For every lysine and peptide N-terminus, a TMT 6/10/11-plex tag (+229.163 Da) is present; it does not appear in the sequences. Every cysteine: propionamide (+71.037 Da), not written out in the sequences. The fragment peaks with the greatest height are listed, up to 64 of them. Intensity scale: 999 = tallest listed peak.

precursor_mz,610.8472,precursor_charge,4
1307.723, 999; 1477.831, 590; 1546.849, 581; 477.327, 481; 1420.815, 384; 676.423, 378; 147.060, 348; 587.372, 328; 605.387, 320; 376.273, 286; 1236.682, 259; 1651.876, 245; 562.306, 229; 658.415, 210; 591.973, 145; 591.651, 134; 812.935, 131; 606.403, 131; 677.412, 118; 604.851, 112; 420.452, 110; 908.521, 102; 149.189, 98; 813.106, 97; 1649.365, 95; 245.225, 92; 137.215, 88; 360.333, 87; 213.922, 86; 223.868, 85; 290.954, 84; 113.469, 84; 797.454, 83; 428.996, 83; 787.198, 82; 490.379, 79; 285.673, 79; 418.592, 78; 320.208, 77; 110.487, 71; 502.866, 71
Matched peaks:
376.273,y1 +K
477.327,y2 +T
605.387,y3 +Q
676.423,y4 +A
562.306,b8^2
1236.682,b9 +L
1307.723,b10 +A
1420.815,b11 +L
1477.831,b12 +G
1651.876,b13 +C
587.372,y3-18
658.415,y4-18
Peptide: LTVHEGQELALGCLAQTK (almost certain)
PTMs: only the fixed ones
Chemical formula: C101[13C]8H184N26[15N]2O32S
Theoretical neutral mass: 2439.3561 Da
Backbone bonds with an ion: 10 of 17
Neutral mass: 2439.360 Da
Order taken from the database: L1-E8

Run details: The sample was prepared from Mus musculus. Experimental condition: material: brain myelin; mixed conditions: wild type and FA2H knockout at 6, 13 and 17 months. Protease: trypsin. The peptides were measured on LTQ Orbitrap Velos. These are deconvoluted peaks, so an ion of higher charge, the precursor included, can appear at its 1+ m/z.